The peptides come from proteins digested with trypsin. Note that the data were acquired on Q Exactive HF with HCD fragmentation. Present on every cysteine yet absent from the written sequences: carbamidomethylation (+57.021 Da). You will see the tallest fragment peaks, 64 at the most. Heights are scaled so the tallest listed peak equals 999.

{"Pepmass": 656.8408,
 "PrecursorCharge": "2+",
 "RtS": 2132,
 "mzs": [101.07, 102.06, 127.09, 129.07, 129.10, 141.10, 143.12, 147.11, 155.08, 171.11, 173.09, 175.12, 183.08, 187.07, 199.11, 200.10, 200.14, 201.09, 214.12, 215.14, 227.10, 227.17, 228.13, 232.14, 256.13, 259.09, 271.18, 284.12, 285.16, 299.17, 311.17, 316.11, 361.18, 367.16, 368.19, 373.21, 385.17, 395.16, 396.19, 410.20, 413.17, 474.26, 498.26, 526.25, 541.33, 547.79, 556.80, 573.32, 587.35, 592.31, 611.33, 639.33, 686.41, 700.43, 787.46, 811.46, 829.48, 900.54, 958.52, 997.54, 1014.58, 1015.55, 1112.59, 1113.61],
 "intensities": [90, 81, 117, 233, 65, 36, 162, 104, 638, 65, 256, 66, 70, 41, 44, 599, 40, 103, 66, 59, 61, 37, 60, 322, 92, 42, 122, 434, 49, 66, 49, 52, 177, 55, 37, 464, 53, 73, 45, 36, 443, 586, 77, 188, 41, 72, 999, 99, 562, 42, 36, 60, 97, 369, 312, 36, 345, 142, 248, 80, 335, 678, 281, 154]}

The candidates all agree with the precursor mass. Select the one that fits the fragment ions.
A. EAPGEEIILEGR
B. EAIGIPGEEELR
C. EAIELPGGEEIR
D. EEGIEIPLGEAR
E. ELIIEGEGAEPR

A, which is EAPGEEIILEGR. The matched b and y ions number 12 for A, 5 for B, 5 for C, 4 for D and 2 for E.

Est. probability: 99%
Assignments:
102.06 → a1
127.09 → int(PG-28)
155.08 → int(PG)
173.09 → a2
175.12 → y1
183.08 → b2-18
187.07 → int(GE)
201.09 → b2
227.17 → int(II)
232.14 → y2
259.09 → int(EE)
284.12 → int(PGE)
316.11 → int(GEE)
361.18 → y3
413.17 → int(PGEE)
474.26 → y4
526.25 → int(PGEEI)
547.79 → y10-18^2+
556.80 → y10^2+
587.35 → y5
639.33 → int(PGEEII)
700.43 → y6
811.46 → y7-18
829.48 → y7
958.52 → y8
1015.55 → y9
1112.59 → y10
Probably mixed in: GAAVNLTLVTPEK (2+), giving b2 129.07, y1 147.11, b3 200.10, b4 299.17, y3 373.21, y5 573.32, y6 686.41, y7 787.46, y8 900.54, y9 1014.58